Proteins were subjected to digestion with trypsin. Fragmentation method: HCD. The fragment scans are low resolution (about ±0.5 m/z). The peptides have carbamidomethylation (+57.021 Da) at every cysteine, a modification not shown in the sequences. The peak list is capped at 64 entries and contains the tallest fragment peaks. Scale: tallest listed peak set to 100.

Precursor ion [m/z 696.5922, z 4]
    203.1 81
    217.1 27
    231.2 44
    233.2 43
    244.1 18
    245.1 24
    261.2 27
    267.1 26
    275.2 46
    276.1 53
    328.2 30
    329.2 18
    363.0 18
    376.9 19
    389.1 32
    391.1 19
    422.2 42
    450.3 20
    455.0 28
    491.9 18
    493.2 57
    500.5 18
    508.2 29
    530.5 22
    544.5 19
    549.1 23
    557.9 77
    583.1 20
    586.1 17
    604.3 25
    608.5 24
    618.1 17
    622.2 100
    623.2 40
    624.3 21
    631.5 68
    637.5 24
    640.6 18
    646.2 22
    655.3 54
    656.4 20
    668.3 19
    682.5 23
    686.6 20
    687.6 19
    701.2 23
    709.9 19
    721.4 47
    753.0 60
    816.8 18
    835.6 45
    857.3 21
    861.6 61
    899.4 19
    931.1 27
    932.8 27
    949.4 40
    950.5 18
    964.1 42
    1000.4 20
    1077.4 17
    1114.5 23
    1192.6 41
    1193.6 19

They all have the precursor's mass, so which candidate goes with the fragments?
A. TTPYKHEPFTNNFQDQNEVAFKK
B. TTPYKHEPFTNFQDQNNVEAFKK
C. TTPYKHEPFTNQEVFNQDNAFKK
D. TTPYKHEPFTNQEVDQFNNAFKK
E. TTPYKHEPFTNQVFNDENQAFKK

It's B: TTPYKHEPFTNFQDQNNVEAFKK.

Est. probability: 0.99
Fragment matches: b(2) = 203.1, y(2) = 275.2, y(3) = 422.2, y(4) = 493.2, y(5)-H2O = 604.3, y(5) = 622.2, y(5) iso1 = 623.2, y(6) = 721.4, y(7) = 835.6, b(7) = 857.3, y(8) = 949.4, y(8) iso1 = 950.5, y(16)++ = 964.1, y(9) = 1077.4, y(10) = 1192.6, y(10) iso1 = 1193.6